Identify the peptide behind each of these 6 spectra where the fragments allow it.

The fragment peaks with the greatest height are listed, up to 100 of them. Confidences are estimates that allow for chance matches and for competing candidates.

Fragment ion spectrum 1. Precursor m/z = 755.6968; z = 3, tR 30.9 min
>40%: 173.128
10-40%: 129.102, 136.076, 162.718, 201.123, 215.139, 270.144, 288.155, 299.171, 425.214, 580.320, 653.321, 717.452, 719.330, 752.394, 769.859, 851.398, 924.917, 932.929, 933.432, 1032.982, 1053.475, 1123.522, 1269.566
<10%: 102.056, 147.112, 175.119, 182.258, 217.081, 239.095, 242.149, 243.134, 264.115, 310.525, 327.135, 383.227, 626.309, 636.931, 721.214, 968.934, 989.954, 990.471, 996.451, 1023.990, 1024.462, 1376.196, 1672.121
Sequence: SISLYYTGEKGQN[+0.9840]QDYRGGK
Confidence in the match: tentative, 45%
Could also be: SISLYYTGEKGQNQ[+0.9840]DYRGGK - doubtful, 25%; SISLYYTGEKGQ[+0.9840]NQDYRGGK - doubtful, 25%
Too few site-determining ions to place the modification firmly.
Species: Homo sapiens
Marked peaks (top candidate): E immonium 102.056 | y(1)-H2O 129.102 | Y immonium 136.076 | y(1) 147.112 | a(2) 173.128 | b(2) 201.123 | b(3)-H2O 270.144 | b(3) 288.155 | internal YY 327.135 | b(4)-H2O 383.227 | y(5) 580.320 | y(11) 2+ 626.309 | y(13) 2+ 719.330 | y(14) 2+ 769.859 | y(15) 2+ 851.398 | b(16) 2+ 924.917 | y(16) 2+ 932.929 | y(16) 2+ M+1 933.432 | b(9)-H2O 996.451 | y(18)-H2O 2+ 1023.990 | y(18)-NH3 2+ 1024.462 | y(18) 2+ 1032.982 | y(10) 1123.522

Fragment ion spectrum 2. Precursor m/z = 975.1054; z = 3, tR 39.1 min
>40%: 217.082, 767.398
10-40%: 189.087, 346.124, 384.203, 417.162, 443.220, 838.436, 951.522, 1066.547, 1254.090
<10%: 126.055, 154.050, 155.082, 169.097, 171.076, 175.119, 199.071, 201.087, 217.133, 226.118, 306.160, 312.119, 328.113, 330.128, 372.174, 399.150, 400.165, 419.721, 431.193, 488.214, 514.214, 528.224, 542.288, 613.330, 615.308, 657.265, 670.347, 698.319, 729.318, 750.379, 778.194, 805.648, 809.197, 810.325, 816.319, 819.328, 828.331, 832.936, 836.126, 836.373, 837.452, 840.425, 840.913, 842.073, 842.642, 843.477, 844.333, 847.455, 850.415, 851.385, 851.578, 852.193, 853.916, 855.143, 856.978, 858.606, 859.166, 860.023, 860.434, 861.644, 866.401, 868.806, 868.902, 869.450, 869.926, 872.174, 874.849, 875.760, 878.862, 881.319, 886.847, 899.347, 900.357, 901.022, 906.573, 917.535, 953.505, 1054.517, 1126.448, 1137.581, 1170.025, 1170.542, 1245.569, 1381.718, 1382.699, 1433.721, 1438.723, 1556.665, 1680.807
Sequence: SEEAPAGC[+71.0371]GAEGGGPGSGPFADLAPGAVHMR
Confidence in the match: leaning, 70%
Marked peaks: internal GP 155.082 | internal AP 169.097 | y(1) 175.119 | a(2) 189.087 | b(2)-H2O 199.071 | internal EA 201.087 | b(2) 217.082 | internal PAG 226.118 | y(2) 306.160 | internal EEA-H2O 312.119 | b(3)-H2O 328.113 | internal EEA 330.128 | b(3) 346.124 | y(7) 2+ 384.203 | b(4)-H2O 399.150 | internal PAGC[+71.0371] 400.165 | b(4) 417.162 | y(8) 2+ 419.721 | internal PFAD 431.193 | y(3) 443.220 | b(5) 514.214 | internal PAGC[+71.0371]GA 528.224 | y(4) 542.288 | y(5) 613.330 | y(6) 670.347 | y(7)-NH3 750.379 | y(7) 767.398 | b(8) 816.319 | y(8) 838.436 | y(17) 2+ 840.425 | y(9) 951.522 | y(10) 1066.547 | y(11) 1137.581 | y(25) 2+ 1170.025 | y(27)-NH3 2+ 1245.569 | y(27) 2+ 1254.090 | y(13) 1381.718 | y(14) 1438.723

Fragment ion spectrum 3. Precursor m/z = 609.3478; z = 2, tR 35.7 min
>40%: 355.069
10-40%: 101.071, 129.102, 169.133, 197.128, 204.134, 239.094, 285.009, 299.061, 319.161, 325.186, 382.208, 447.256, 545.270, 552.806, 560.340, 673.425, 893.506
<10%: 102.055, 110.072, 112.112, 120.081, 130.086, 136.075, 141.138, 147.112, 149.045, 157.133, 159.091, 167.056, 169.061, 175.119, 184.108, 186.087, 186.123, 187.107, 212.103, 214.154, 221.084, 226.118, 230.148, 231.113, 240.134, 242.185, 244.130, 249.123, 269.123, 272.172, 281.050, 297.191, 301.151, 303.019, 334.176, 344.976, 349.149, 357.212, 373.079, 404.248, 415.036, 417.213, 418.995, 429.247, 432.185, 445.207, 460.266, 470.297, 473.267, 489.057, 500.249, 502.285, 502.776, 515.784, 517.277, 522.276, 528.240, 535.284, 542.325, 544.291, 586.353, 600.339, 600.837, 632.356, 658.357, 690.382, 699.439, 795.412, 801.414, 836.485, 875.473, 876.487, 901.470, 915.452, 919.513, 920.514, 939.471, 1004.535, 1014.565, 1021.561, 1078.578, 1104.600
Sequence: [+26.0157]-IGQGYLIKDGK
Confidence in the match: leaning, 75%
Marked peaks: Q immonium 101.071 | a(1) 112.112 | y(1)-H2O 129.102 | y(1)-NH3 130.086 | Y immonium 136.075 | y(1) 147.112 | a(2) 169.133 | internal GQ 186.087 | y(2)-H2O 186.123 | y(2)-NH3 187.107 | b(2) 197.128 | y(2) 204.134 | internal IK 242.185 | internal KD 244.130 | a(3) 297.191 | y(3)-H2O 301.151 | y(3) 319.161 | b(3) 325.186 | internal GYL 334.176 | internal QGY 349.149 | internal IKD 357.212 | b(4) 382.208 | y(4)-H2O 429.247 | y(4) 447.256 | internal LIKD 470.297 | y(9)-H2O 2+ 502.285 | y(9)-NH3 2+ 502.776 | a(5) 517.277 | b(5)-NH3 528.240 | y(5)-H2O 542.325 | b(5) 545.270 | y(5) 560.340 | parent-H2O 2+ 600.339 | parent-NH3 2+ 600.837 | b(6) 658.357 | y(6) 673.425 | y(7) 836.485 | y(8)-NH3 876.487 | y(8) 893.506 | y(9)-NH3 1004.535 | b(9) 1014.565 | y(9) 1021.561 | y(10) 1078.578

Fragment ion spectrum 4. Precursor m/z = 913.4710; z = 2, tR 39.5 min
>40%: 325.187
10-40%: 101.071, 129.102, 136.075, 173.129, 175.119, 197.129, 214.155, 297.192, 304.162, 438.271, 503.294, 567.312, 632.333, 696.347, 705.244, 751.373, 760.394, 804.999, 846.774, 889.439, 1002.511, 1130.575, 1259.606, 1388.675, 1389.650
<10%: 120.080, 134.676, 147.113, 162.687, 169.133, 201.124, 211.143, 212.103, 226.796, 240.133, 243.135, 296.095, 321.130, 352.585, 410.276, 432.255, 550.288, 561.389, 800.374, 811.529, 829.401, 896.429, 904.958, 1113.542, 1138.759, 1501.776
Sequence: [+26.0157]-IGQLEEQLEQEAKER
Confidence in the match: fairly confident, 90%
Precursor error: +3.1 ppm
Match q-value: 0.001
Species: Homo sapiens
Residues the ladder does not order: I1-G2
Marked peaks: Q immonium 101.071 | a(2) 169.133 | y(1) 175.119 | b(2) 197.129 | internal LE 243.135 | a(3) 297.192 | y(2) 304.162 | b(3) 325.187 | a(4) 410.276 | y(3) 432.255 | b(4) 438.271 | y(4) 503.294 | b(5)-NH3 550.288 | b(5) 567.312 | y(5) 632.333 | b(6) 696.347 | y(12) 2+ 751.373 | y(6) 760.394 | y(7) 889.439 | parent-NH3 2+ 904.958 | y(8) 1002.511 | y(9)-NH3 1113.542 | y(9) 1130.575 | y(10) 1259.606 | y(11) 1388.675

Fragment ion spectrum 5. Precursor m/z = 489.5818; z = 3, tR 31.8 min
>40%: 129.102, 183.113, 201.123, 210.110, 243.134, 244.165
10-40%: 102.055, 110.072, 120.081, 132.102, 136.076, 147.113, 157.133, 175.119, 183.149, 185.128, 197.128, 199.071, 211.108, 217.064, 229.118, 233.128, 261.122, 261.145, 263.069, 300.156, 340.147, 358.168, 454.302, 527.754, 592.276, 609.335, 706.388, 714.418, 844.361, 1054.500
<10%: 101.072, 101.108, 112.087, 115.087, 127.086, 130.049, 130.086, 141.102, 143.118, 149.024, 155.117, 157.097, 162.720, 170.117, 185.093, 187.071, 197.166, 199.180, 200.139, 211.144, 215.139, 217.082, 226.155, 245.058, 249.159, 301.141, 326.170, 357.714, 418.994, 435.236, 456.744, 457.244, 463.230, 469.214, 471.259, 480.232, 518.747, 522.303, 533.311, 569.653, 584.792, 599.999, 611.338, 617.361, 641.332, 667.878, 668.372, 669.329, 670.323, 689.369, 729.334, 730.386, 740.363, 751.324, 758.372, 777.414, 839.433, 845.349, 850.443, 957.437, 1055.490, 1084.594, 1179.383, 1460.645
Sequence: IADIPIDHPSC[+71.0371]SK
Confidence in the match: doubtful, 35%
Marked peaks: K immonium 101.108 | H immonium 110.072 | y(1)-H2O 129.102 | y(1)-NH3 130.086 | y(1) 147.113 | a(2) 157.133 | b(2) 185.128 | b(3) 300.156 | y(9)-H2O 2+ 518.747 | y(9) 2+ 527.754 | y(5) 592.276 | y(6) 729.334 | y(7) 844.361 | y(9) 1054.500

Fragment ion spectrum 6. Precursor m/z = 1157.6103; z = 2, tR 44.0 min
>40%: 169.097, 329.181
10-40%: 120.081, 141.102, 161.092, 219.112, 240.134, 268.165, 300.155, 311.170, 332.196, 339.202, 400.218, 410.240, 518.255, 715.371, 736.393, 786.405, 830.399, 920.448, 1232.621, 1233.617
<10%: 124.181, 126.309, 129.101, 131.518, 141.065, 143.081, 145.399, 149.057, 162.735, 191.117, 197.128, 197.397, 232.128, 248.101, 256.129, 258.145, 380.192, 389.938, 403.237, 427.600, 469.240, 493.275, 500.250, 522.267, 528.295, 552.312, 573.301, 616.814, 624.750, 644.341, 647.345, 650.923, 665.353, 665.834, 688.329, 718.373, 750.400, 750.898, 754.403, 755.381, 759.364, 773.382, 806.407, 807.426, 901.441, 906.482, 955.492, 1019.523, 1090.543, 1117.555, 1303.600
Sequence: AFLADPSAFVAAAPVAAATTAAPAAA
Confidence in the match: confident, 99%
Precursor error: +2.4 ppm
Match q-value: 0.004
Species: Homo sapiens
Termini: one end was not made by the enzyme
Residues the ladder does not order: A1-F2, P6-A8, P14-A21
Marked peaks: F immonium 120.081 | y(2)-H2O 143.081 | y(2) 161.092 | a(2) 191.117 | b(2) 219.112 | y(3) 232.128 | internal AAP 240.134 | internal PSA 256.129 | internal APV 268.165 | internal LAD 300.155 | y(4)-H2O 311.170 | y(4) 329.181 | b(3) 332.196 | internal AAPV 339.202 | y(5) 400.218 | b(4) 403.237 | internal PVAAA 410.240 | b(5)-H2O 500.250 | b(5) 518.255 | internal PSAFVA 573.301 | b(8)-H2O 755.381 | b(8) 773.382 | b(9) 920.448 | b(10) 1019.523 | b(11) 1090.543 | b(13) 1232.621 | b(13) M+1 1233.617

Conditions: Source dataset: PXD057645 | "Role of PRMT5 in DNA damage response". The sample comes from Homo sapiens. The study examines PRMT5, a symmetric arginine dimethyltransferase, and its interacting nuclear and mitochondrial proteins in human cells, and evaluates arginine methylation of these partners. Digestion enzyme: trypsin. Fragmentation by HCD; spectra measured on Orbitrap Exploris 240.